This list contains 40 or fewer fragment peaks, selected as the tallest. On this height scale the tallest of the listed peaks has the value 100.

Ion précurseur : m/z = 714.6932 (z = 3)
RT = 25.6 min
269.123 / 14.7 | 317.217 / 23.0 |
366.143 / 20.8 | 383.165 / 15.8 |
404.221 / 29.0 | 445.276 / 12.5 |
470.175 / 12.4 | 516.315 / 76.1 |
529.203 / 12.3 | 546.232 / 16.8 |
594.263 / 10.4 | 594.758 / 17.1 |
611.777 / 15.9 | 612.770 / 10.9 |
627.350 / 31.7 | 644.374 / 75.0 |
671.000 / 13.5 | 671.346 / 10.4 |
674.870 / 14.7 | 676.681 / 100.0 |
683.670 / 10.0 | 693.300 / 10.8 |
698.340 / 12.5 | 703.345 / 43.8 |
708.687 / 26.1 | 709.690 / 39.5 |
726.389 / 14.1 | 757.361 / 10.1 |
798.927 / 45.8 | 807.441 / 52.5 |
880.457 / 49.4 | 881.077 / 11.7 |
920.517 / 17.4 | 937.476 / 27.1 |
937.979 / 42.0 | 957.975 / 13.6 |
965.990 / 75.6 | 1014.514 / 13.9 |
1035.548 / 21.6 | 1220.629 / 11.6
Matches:
1. NPGNYFTKGGADLYQAQLKG [99%]
Modified residues: none
Mass error: +1.7 ppm
Intensity explained: 79%
Cleavages seen: 15 of 19
Source protein: Semenoclotin (Q62216)
Protein positions: 356-375
Organism: Mus musculus
Order taken from the database: G9-A11, L18-G20
Peak annotations:
317.22 → y3
445.28 → y4
516.32 → y5
644.37 → y6
807.44 → y7
404.22 → y7^2+
920.52 → y8
1035.55 → y9
1220.63 → y12
674.87 → y13^2+
798.93 → y15^2+
880.46 → y16^2+
937.48 → y17^2+
965.99 → y18^2+
1014.51 → y19^2+
676.68 → y19^3+
269.12 → b3
383.17 → b4
546.23 → b5
693.30 → b6
611.78 → b12^2+
627.35 → y6-NH3
366.14 → b4-NH3
529.20 → b5-NH3
708.69 → prec-H2O^3+
937.98 → y17^2+ iso1

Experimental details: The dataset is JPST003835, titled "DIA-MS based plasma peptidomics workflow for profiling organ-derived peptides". Derived from Mus musculus. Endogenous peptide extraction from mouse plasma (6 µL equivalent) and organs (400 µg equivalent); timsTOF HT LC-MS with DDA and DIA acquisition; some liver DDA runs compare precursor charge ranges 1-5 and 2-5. Conditions of this sample: material: muscle; extract: endogenous peptide extract. No protease was used to prepare these peptides. The mass spectrometer was timsTOF HT.